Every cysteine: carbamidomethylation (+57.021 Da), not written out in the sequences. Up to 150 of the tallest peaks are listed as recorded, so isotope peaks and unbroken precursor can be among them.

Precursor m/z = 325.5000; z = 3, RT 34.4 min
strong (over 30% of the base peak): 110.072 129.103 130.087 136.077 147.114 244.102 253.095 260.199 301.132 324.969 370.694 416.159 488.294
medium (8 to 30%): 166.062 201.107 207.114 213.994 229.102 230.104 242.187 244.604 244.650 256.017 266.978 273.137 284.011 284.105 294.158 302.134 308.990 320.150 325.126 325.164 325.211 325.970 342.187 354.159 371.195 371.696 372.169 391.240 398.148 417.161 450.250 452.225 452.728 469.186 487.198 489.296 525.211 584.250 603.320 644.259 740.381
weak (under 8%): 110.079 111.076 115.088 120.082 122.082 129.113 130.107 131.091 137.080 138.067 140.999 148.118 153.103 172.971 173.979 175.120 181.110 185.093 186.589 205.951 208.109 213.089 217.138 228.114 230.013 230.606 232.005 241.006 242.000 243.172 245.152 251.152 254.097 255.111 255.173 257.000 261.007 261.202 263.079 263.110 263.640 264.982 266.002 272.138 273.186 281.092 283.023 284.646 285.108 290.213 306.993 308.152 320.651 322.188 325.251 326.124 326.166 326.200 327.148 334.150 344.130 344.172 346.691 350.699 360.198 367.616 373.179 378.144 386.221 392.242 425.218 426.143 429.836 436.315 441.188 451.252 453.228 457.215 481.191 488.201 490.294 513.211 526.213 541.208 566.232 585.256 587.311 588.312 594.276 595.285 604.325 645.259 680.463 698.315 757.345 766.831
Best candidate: AYHDPMLK
Probability correct: 99%
Modified residues: none; Explained intensity: 67%; Observed mass: 973.478 Da; Residues the ladder does not order: none
Peak annotations:
H immonium	110.072
H immonium 13C	111.076
y(1)-H2O+	129.103
y(1)-NH3+	130.087
y(1)-H2O+ 13C	130.107
y(1)-NH3+ 13C	131.091
Y immonium	136.077
Y immonium 13C	137.080
y(1)+	147.114
y(1)+ 13C	148.118
int DP-CO	185.093
b(3)++	186.589
int PM-CO	201.107
a(2)+	207.114
int DP	213.089
int PM	229.102
int PM 13C	230.104
y(2)-H2O+	242.187
y(2)-NH3+	243.172
b(4)++	244.102
b(4)++ 13C	244.604
y(4)++	244.650
y(4)++ 13C	245.152
int HD	253.095
int HD 13C	254.097
y(2)+	260.199
y(2)+ 13C	261.202
int YH-CO	273.137
int YH	301.132
int YH 13C	302.134
int PML	342.187
int DPM	344.130
a(3)+	344.172
b(3)-H2O+	354.159
y(6)++	370.694
y(6)++ 13C	371.195
y(6)++ 13C2	371.696
b(3)+	372.169
y(3)+	391.240
y(3)+ 13C	392.242
int YHD	416.159
int YHD 13C	417.161
y(7)++	452.225
y(7)++ 13C	452.728
y(7)++ 13C2	453.228
int DPML	457.215
b(4)-H2O+	469.186
int HDPM	481.191
b(4)+	487.198
b(4)+ 13C	488.201
y(4)+	488.294
y(4)+ 13C	489.296
int YHDP	513.211
b(5)+	584.250
b(5)+ 13C	585.256
y(5)+	603.320
y(5)+ 13C	604.325
y(6)+	740.381

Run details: This one is from Homo sapiens. enzyme=trypsin. Fragmentation was carried out by HCD.